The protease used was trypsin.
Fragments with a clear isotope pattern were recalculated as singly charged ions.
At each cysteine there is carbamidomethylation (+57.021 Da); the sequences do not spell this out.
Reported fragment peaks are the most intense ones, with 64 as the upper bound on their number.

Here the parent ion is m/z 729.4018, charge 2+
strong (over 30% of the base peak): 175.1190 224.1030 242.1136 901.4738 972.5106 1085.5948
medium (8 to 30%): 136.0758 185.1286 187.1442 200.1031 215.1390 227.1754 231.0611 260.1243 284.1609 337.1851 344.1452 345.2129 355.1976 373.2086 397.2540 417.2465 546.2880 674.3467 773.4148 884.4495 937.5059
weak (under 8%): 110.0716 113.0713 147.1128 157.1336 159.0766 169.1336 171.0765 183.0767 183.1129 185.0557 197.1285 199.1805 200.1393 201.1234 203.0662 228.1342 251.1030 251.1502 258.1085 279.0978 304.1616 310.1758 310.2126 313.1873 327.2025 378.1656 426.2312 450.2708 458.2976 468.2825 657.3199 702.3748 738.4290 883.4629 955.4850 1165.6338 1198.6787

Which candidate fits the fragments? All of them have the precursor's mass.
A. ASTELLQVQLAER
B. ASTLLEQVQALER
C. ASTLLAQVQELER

The answer is C, ASTLLAQVQELER. Match counts for b and y ions: 5 for A, 9 for B and 13 for C.

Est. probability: 99%
Peak identities: 175.1190: y1, 304.1616: y2, 417.2465: y3, 546.2880: y4, 674.3467: y5, 773.4148: y6, 901.4738: y7, 972.5106: y8, 1085.5948: y9, 1198.6787: y10, 159.0766: b2, 260.1243: b3, 373.2086: b4, 657.3199: y5-NH3, 883.4629: y7-H2O, 884.4495: y7-NH3, 955.4850: y8-NH3, 242.1136: b3-H2O, 355.1976: b4-H2O, 468.2825: b5-H2O, 345.2129: a4, 157.1336: internal LA-CO, 185.1286: internal LA, 187.1442: internal TL-CO, 197.1285: internal TL-H2O, 199.1805: internal LL-CO, 200.1031: internal AQ, 200.1393: internal QV-CO, 215.1390: internal TL, 227.1754: internal LL, 228.1342: internal QV, 258.1085: internal QE, 313.1873: internal LAQ